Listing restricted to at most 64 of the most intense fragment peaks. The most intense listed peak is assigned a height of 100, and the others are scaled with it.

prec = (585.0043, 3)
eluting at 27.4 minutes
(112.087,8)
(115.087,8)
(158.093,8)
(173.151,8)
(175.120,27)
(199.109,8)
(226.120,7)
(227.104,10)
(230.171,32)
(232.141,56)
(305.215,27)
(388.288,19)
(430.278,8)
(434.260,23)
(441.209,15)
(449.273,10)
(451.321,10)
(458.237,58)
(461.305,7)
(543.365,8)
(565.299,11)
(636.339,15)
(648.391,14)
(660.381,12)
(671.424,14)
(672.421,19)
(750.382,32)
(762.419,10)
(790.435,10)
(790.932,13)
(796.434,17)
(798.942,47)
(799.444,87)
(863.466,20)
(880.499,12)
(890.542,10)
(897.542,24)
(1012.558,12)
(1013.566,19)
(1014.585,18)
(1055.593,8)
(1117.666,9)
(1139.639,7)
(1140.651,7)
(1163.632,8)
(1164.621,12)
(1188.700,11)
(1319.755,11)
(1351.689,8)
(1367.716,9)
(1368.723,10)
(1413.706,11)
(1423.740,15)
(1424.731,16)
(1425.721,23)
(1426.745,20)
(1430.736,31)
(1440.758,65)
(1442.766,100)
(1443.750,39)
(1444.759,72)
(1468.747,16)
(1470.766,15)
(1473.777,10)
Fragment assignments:
175.120 y1
232.141 y2
458.237 y4
890.542 y5
1117.666 y7
1188.700 y8
1319.755 y9
660.381 y9++
434.260 b1
565.299 b2
636.339 b3
750.382 b4
863.466 b5
648.391 b6++
158.093 y1-NH3
441.209 y4-NH3
112.087 R-NH3 immonium
305.215 whole tag
Proposed sequence: [TMTpro]-EMANLK[TMTpro]PEGR (prob. 0.99)
Mods: a TMTpro tag on the N-terminus and a TMTpro tag on K6
Precursor error: +3.5 ppm
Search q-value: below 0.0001
Observed mass: 1751.991 Da

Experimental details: Material from Mus musculus was analysed. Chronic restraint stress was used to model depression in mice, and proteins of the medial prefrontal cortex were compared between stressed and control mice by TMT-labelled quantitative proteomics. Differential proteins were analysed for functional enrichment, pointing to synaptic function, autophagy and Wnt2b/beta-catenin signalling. Sample conditions: material: medial prefrontal cortex. The digestion used trypsin. Acquisition was done on Orbitrap Fusion Lumos.